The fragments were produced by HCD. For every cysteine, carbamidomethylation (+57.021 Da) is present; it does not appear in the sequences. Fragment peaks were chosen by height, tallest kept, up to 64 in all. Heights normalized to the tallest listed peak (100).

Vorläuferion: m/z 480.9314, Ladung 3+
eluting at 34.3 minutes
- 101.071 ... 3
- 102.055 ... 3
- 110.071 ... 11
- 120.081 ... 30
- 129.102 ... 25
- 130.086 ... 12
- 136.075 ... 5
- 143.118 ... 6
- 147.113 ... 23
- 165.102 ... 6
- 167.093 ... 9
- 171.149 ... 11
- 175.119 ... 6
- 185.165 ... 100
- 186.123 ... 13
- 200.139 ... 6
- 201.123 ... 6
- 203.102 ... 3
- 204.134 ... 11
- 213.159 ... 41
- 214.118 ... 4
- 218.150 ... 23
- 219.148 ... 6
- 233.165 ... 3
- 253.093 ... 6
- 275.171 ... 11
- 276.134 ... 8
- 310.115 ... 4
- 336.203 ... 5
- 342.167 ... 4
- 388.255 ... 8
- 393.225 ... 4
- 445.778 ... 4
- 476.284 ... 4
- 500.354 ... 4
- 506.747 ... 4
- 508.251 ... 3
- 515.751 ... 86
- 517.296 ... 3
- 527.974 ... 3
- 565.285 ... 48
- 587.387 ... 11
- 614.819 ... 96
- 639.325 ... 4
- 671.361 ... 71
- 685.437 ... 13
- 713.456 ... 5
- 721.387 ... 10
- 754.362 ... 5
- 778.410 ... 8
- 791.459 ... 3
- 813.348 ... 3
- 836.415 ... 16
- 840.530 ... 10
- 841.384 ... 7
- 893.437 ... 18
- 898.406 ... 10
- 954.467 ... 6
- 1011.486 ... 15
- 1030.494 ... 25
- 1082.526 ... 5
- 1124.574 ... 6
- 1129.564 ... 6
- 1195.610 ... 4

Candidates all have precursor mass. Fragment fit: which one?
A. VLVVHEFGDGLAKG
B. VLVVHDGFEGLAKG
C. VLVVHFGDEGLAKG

B, VLVVHDGFEGLAKG. Matched b and y ions per candidate: 11 for A, 13 for B and 11 for C.

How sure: high
Matched peaks:
| m/z | ion |
|---|---|
| 204.134 | y2 |
| 275.171 | y3 |
| 388.255 | y4 |
| 721.387 | y7 |
| 778.410 | y8 |
| 893.437 | y9 |
| 1030.494 | y10 |
| 515.751 | y10²⁺ |
| 1129.564 | y11 |
| 565.285 | y11²⁺ |
| 614.819 | y12²⁺ |
| 671.361 | y13²⁺ |
| 213.159 | b2 |
| 186.123 | y2-H2O |
| 506.747 | y10-H2O²⁺ |
| 185.165 | a2 |
| 200.139 | internal AK |
| 253.093 | internal HD |
| 310.115 | internal HDG |
| 336.203 | internal VVH |
| 102.055 | imm(E) |
| 110.071 | imm(H) |
| 120.081 | imm(F) |